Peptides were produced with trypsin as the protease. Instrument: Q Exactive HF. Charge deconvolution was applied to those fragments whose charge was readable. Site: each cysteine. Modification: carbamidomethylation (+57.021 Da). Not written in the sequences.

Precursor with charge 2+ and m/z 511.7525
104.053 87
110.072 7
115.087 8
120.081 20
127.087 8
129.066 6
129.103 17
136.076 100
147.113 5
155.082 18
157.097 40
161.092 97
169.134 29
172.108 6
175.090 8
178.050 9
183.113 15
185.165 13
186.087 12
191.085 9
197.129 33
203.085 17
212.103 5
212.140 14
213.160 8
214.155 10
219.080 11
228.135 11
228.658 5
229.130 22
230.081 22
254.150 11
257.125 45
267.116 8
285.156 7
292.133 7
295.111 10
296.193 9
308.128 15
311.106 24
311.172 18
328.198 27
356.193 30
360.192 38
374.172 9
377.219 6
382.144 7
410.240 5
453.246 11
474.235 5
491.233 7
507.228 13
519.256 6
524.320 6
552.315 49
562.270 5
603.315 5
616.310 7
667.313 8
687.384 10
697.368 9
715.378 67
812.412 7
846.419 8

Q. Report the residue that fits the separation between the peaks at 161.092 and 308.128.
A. A gap of 147.036 fits methionine (M) with oxidation, residue mass 147.035.

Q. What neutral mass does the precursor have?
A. 1021.490 Da, which is the difference m/z − 1.00728 multiplied by 2.

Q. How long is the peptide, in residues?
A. 11 residues in total.

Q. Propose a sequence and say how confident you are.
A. VGAGAPVYM(ox)AA
Est. probability: 0.99
Alternative assignments: none found

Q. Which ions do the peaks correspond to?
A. {"104.053": "Imm-M", "129.066": "int. GA", "129.103": "a2", "136.076": "Imm-Y", "157.097": "b2", "161.092": "y2", "169.134": "int. PV-CO", "186.087": "int. GAG", "191.085": "int. M(ox)A-CO", "197.129": "int. PV", "219.080": "int. M(ox)A", "228.135": "b3", "257.125": "int. GAGA", "285.156": "b4", "308.128": "y3", "311.106": "int. YM(ox)", "328.198": "a5", "356.193": "b5", "360.192": "int. PVY", "382.144": "int. YM(ox)A", "453.246": "b6", "507.228": "int. PVYM(ox)", "524.320": "a7", "552.315": "b7", "603.315": "y6-CH4SO", "667.313": "y6", "687.384": "a8", "697.368": "b8-H2O", "715.378": "b8"}

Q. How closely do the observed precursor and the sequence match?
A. By calculation the m/z is 511.7524, which means an error of +0.2 ppm.

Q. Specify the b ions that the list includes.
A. b2, b3, b4, b5, b6, b7 and b8.

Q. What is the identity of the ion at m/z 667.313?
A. That peak, m/z 667.313, is y6: the last 6 residues (PVYMAA), charge 1+.